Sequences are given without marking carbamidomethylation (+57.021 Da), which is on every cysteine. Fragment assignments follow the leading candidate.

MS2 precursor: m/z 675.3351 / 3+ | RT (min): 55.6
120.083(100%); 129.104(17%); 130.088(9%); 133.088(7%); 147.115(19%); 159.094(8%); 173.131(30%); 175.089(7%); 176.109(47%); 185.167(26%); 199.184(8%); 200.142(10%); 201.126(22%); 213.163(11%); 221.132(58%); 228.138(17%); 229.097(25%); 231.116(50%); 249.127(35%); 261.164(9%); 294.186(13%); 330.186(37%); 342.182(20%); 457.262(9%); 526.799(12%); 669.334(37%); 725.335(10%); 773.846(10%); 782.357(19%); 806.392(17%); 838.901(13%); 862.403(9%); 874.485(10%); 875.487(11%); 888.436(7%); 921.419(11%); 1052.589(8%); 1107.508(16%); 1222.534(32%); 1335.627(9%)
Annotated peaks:
147.115 → y1+ +K
294.186 → y2+ +F
669.334 → y5+ +PDY
806.392 → y6+ +H
921.419 → y7+ +D
1107.508 → y8+ +W
1222.534 → y9+ +D
1335.627 → y10+ +I
725.335 → y11++ +N
782.357 → y12++ +N
838.901 → y13++ +I
888.436 → y14++ +V
249.127 → b2+ +FT
129.104 → y1-H2O+
130.088 → y1-NH3+
773.846 → y12-NH3++
231.116 → b2-H2O+
330.186 → b3-H2O+
221.132 → a2+
173.131 → int. TV-CO
185.167 → int. VI-CO
200.142 → int. IN-CO
201.126 → int. TV
213.163 → int. VI
228.138 → int. IN
229.097 → int. NN
342.182 → int. INN
120.083 → F immonium
159.094 → W immonium
Possible sequences:
  FTVINNIDWDHPDYFK (near certain, 99%)
Intensity explained: 83%
Species: Brochothrix thermosphacta
Measured neutral mass: 2022.983 Da
Peptide ends: one end was not made by the enzyme
Residues whose order the peaks leave open: F1-T2, P12-Y14

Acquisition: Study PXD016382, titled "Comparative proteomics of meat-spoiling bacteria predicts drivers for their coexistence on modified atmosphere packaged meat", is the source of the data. Experimental condition: material: bacterial cells; medium: meat simulation medium; time: exponential growth phase. Digestion was done with trypsin. Fragmentation was carried out by HCD, with Q Exactive HF-X as the instrument.